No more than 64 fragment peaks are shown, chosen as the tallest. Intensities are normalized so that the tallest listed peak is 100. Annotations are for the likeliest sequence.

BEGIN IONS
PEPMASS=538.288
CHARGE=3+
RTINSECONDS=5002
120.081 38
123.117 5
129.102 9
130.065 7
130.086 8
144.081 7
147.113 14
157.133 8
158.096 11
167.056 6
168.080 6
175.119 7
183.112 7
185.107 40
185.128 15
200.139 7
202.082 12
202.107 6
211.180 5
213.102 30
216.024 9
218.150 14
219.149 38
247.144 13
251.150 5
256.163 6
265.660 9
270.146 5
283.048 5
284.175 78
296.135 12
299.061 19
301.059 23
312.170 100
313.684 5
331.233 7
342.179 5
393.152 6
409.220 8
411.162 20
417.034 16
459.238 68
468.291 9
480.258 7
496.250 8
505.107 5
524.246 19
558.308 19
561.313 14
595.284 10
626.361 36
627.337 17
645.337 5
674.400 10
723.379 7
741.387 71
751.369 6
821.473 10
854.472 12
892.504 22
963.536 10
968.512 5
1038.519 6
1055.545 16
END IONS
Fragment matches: 120.081 [imm. F], 129.102 [y1-H2O], 130.086 [y1-NH3], 147.113 [y1], 157.133 [internal IA-CO], 185.128 [internal IA], 200.139 [y2-H2O], 202.082 [internal SN], 218.150 [y2], 219.149 [internal FV-CO], 247.144 [internal FV], 251.150 [internal HI], 284.175 [a2], 296.135 [internal GTH], 312.170 [b2], 313.684 [y6++], 331.233 [y3], 409.220 [internal GTHI], 411.162 [internal DGTH], 459.238 [b3], 468.291 [y4], 558.308 [b4], 626.361 [y6], 645.337 [b5], 723.379 [y7-H2O], 741.387 [y7], 854.472 [y8], 968.512 [y9], 1038.519 [y10-NH3], 1055.545 [y10]
Top hit: [Delta:H(2)C(2)]-VWFVSNIDGTHIAK [0.90]
Mods: an acetaldehyde adduct on the N-terminus
Theoretical neutral mass: 1611.8409 Da
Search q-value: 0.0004

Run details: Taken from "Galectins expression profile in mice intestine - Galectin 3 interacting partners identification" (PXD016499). The sample derives from Mus musculus. The sample: strain: C57BL/6; material: jejunum enterocytes. Protein digestion was performed with trypsin. Peptide fragmentation: HCD.